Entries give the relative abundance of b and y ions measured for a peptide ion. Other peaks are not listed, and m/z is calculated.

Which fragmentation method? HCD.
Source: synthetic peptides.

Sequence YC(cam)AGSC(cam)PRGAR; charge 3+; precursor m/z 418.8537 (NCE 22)
- 175.119;0.5 [y1]
- 278.669;0.4 [y5^2+]
- 324.101;11.0 [b2]
- 358.685;0.6 [y6^2+]
- 395.138;1.7 [b3]
- 402.201;2.2 [y7^2+]
- 430.711;26.2 [y8^2+]
- 466.230;100.0 [y9^2+]
- 546.245;37.0 [y10^2+]

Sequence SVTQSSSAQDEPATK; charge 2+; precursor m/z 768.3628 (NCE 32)
- 147.113;9.9 [y1]
- 187.108;54.5 [b2]
- 248.160;13.7 [y2]
- 288.155;20.7 [b3]
- 319.198;5.9 [y3]
- 416.250;97.5 [y4]
- 503.246;9.3 [b5]
- 545.293;23.5 [y5]
- 660.320;22.1 [y6]
- 675.313;7.1 [y13^2+]
- 788.378;24.0 [y7]
- 859.416;26.3 [y8]
- 946.448;39.4 [y9]
- 1033.480;53.2 [y10]
- 1120.512;100.0 [y11]
- 1248.570;12.7 [y12]
- 1349.618;18.7 [y13]

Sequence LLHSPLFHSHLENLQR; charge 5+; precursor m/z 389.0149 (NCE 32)
- 175.119;81.0 [y1]
- 182.621;3.1 [b3^2+]
- 208.634;7.8 [y3^2+]
- 227.175;5.6 [b2]
- 274.663;2.6 [b5^2+]
- 303.178;100.0 [y2]
- 364.234;26.6 [b3]
- 386.719;17.5 [y6^2+]
- 390.545;4.5 [b10^3+]
- 416.262;23.8 [y3]
- 428.240;2.5 [b11^3+]
- 451.266;11.4 [b4]
- 455.249;1.7 [y7^2+]
- 465.249;13.1 [y11^3+]
- 473.269;2.0 [b8^2+]
- 497.600;1.8 [y12^3+]
- 498.765;2.3 [y8^2+]
- 509.269;2.1 [b13^3+]
- 516.785;3.2 [b9^2+]
- 530.305;25.7 [y4]
- 567.294;9.2 [y9^2+]
- 585.314;18.9 [b10^2+]
- 640.828;4.6 [y10^2+]
- 659.347;9.5 [y5]
- 661.403;6.1 [b6]
- 697.370;3.6 [y11^2+]
- 763.399;2.0 [b13^2+]
- 772.431;10.1 [y6]
- 808.472;2.7 [b7]
- 909.490;4.1 [y7]
- 945.531;3.0 [b8]
- 996.522;3.1 [y8]
- 1032.562;4.1 [b9]

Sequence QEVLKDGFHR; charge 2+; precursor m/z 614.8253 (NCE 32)
- 175.119;100.0 [y1]
- 258.108;51.6 [b2]
- 357.177;31.2 [b3]
- 380.198;45.4 [y6^2+]
- 486.275;35.6 [y8^2+]
- 516.268;80.5 [y4]
- 631.295;93.2 [y5]
- 759.390;71.4 [y6]
- 872.474;50.6 [y7]
- 971.542;36.1 [y8]

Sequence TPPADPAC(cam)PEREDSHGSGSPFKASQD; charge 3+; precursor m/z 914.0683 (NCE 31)
- 199.108;43.2 [b2]
- 262.103;5.0 [y2]
- 482.225;22.5 [b5]
- 548.267;6.7 [y5]
- 792.389;16.0 [y7]
- 965.930;7.6 [y18^2+]
- 1045.945;8.9 [y19^2+]
- 1080.496;8.1 [y11]
- 1129.990;100.0 [y21^2+]
- 1187.504;11.0 [y22^2+]
- 1223.022;5.4 [y23^2+]
- 1271.549;70.0 [y24^2+]
- 1304.587;9.8 [y13]

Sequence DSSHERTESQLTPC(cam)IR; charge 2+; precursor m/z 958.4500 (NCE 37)
- 175.119;25.0 [y1]
- 288.203;13.2 [y2]
- 545.286;29.8 [y4]
- 579.245;14.5 [b10^2+]
- 646.334;15.1 [y5]
- 680.854;17.7 [y11^2+]
- 759.418;14.7 [y6]
- 900.937;100.0 [y15^2+]
- 942.391;13.7 [b8]
- 974.509;13.7 [y8]
- 1204.599;17.7 [y10]
- 1371.614;15.4 [b12]

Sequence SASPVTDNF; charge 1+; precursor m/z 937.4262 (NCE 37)
- 159.076;83.9 [b2]
- 166.086;23.1 [y1]
- 246.108;93.7 [b3]
- 280.129;100.0 [y2]
- 343.161;50.8 [b4]
- 442.230;22.8 [b5]
- 496.204;16.5 [y4]
- 543.277;4.9 [b6]
- 658.304;4.4 [b7]
- 692.325;25.7 [y6]

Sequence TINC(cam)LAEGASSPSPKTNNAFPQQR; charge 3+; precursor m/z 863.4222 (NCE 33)
- 175.119;41.7 [y1]
- 215.139;61.5 [b2]
- 329.182;32.8 [b3]
- 489.213;35.3 [b4]
- 528.289;100.0 [y4]
- 650.841;26.4 [y11^2+]
- 675.357;23.4 [y5]
- 742.884;40.7 [y13^2+]
- 786.400;21.7 [y14^2+]
- 860.437;25.9 [y7]
- 864.915;26.3 [b17^2+]
- 893.945;43.3 [y17^2+]
- 958.466;34.5 [y18^2+]
- 974.480;42.5 [y8]
- 993.985;58.4 [y19^2+]
- 1075.528;39.8 [y9]
- 1300.676;49.0 [y11]
- 1484.760;27.5 [y13]

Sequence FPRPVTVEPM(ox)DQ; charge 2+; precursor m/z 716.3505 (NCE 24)
- 147.076;7.4 [y1]
- 245.128;0.5 [b2]
- 262.103;12.0 [y2]
- 401.230;5.4 [b3]
- 409.139;3.1 [y3]
- 463.758;1.0 [b8^2+]
- 498.282;0.3 [b4]
- 506.192;98.2 [y4]
- 512.285;2.5 [b9^2+]
- 585.802;3.5 [b10^2+]
- 594.290;0.3 [y10^2+]
- 597.351;5.9 [b5]
- 635.234;8.0 [y5]
- 642.816;2.3 [y11^2+]
- 643.316;15.3 [b11^2+]
- 698.398;4.0 [b6]
- 734.303;1.3 [y6]
- 797.467;18.0 [b7]
- 835.350;1.9 [y7]
- 926.509;100.0 [b8]
- 1023.562;1.1 [b9]
- 1031.471;2.6 [y9]
- 1170.598;9.0 [b10]
- 1187.573;0.8 [y10]
- 1284.625;0.2 [y11]
- 1285.625;5.7 [b11]

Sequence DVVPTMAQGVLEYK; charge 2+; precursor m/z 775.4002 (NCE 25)
- 147.113;2.1 [y1]
- 215.103;24.9 [b2]
- 310.176;3.3 [y2]
- 314.171;11.5 [b3]
- 411.224;0.9 [b4]
- 439.219;1.5 [y3]
- 552.303;2.7 [y4]
- 570.292;0.8 [y10^2+]
- 618.818;100.0 [y11^2+]
- 643.312;0.8 [b6]
- 668.352;15.1 [y12^2+]
- 708.393;3.7 [y6]
- 714.349;0.7 [b7]
- 717.887;1.3 [y13^2+]
- 836.451;2.7 [y7]
- 842.408;0.6 [b8]
- 907.488;5.7 [y8]
- 998.498;0.9 [b10]
- 1038.529;4.5 [y9]
- 1139.577;2.0 [y10]
- 1236.629;29.7 [y11]
- 1335.698;0.7 [y12]

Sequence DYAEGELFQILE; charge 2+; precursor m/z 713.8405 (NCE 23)
- 148.060;51.3 [y1]
- 261.145;100.0 [y2]
- 279.098;27.5 [b2]
- 350.135;23.1 [b3]
- 374.229;16.4 [y3]
- 479.177;15.2 [b4]
- 502.287;25.6 [y4]
- 536.199;4.7 [b5]
- 649.356;12.8 [y5]
- 665.241;20.6 [b6]
- 762.440;11.7 [y6]
- 778.325;23.8 [b7]
- 925.394;19.9 [b8]
- 948.504;7.3 [y8]
- 1053.452;49.1 [b9]
- 1077.546;4.7 [y9]
- 1166.536;72.4 [b10]
- 1279.620;10.6 [b11]

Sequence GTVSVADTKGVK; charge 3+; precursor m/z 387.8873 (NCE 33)
- 147.113;26.5 [y1]
- 159.076;20.0 [b2]
- 246.181;2.4 [y2]
- 258.145;3.8 [b3]
- 266.676;11.7 [y5^2+]
- 303.203;28.1 [y3]
- 324.190;6.5 [y6^2+]
- 345.177;2.7 [b4]
- 359.708;14.3 [y7^2+]
- 409.243;6.3 [y8^2+]
- 431.298;12.1 [y4]
- 452.759;7.5 [y9^2+]
- 502.293;1.7 [y10^2+]
- 515.282;1.4 [b6]
- 532.345;30.0 [y5]
- 647.372;32.6 [y6]
- 718.409;100.0 [y7]
- 817.478;11.2 [y8]
- 904.510;13.2 [y9]

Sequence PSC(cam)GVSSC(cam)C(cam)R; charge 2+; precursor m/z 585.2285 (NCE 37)
- 175.119;8.4 [y1]
- 185.092;21.5 [b2]
- 335.150;5.7 [y2]
- 345.123;5.0 [b3]
- 402.144;10.5 [b4]
- 493.186;1.5 [y8^2+]
- 495.180;6.4 [y3]
- 501.213;2.7 [b5]
- 582.212;18.9 [y4]
- 588.245;0.8 [b6]
- 669.244;95.7 [y5]
- 768.313;21.9 [y6]
- 825.334;79.9 [y7]
- 985.365;69.7 [y8]
- 995.338;0.6 [b9]
- 1072.397;100.0 [y9]

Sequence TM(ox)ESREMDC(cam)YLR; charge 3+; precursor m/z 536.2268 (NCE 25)
- 175.119;2.7 [y1]
- 249.090;11.9 [b2]
- 288.203;1.8 [y2]
- 306.152;1.4 [y4^2+]
- 311.137;1.3 [b5^2+]
- 363.666;1.1 [y5^2+]
- 375.658;3.6 [b6^2+]
- 378.133;1.9 [b3]
- 429.186;0.3 [y6^2+]
- 441.178;1.6 [b7^2+]
- 451.266;4.1 [y3]
- 498.692;3.9 [b8^2+]
- 571.758;2.7 [y8^2+]
- 578.707;1.0 [b9^2+]
- 611.297;7.9 [y4]
- 615.274;21.9 [y9^2+]
- 621.266;0.3 [b5]
- 679.795;100.0 [y10^2+]
- 726.324;7.2 [y5]
- 750.309;1.4 [b6]
- 753.313;24.6 [y11^2+]
- 857.364;1.1 [y6]
- 881.349;0.8 [b7]
- 986.407;0.5 [y7]
- 996.376;0.5 [b8]
- 1156.407;0.3 [b9]